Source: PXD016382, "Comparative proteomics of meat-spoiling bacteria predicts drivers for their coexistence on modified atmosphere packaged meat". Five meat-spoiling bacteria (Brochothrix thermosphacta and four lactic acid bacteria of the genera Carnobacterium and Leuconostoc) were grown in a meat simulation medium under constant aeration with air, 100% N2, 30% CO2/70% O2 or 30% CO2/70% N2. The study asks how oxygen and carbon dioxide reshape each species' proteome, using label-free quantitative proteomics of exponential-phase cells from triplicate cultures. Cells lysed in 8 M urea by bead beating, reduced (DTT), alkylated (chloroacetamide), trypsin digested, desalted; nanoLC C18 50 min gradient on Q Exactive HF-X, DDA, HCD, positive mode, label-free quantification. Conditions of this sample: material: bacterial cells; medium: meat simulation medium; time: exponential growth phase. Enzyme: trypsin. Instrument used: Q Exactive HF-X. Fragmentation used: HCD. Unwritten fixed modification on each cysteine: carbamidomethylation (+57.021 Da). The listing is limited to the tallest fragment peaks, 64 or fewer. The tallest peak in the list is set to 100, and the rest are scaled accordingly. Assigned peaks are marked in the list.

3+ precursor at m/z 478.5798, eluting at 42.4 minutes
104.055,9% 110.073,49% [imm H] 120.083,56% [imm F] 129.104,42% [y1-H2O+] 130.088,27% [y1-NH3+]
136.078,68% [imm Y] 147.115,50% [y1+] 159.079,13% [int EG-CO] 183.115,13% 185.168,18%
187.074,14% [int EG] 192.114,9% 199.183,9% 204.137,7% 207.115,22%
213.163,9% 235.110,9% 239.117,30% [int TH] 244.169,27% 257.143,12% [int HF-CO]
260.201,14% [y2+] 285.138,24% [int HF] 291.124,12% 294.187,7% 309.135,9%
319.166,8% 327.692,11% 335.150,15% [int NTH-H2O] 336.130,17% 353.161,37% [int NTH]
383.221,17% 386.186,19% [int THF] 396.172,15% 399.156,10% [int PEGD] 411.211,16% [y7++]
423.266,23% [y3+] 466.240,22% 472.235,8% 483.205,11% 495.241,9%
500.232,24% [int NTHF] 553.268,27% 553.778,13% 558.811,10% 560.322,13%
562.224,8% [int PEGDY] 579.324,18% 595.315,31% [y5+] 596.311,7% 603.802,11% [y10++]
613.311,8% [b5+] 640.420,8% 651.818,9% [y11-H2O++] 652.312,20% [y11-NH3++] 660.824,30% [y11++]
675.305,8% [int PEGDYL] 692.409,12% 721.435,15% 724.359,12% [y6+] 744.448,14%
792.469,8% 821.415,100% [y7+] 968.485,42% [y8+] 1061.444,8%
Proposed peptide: INTHFPEGDYLK
Match probability: 99%
PTMs: none
Mass error: +13.2 ppm
Cleavages seen: 9 of 11
Species: Carnobacterium maltaromaticum
Precursor neutral mass: 1432.718 Da
Stretches of unproven order: T3-H4, G8-D9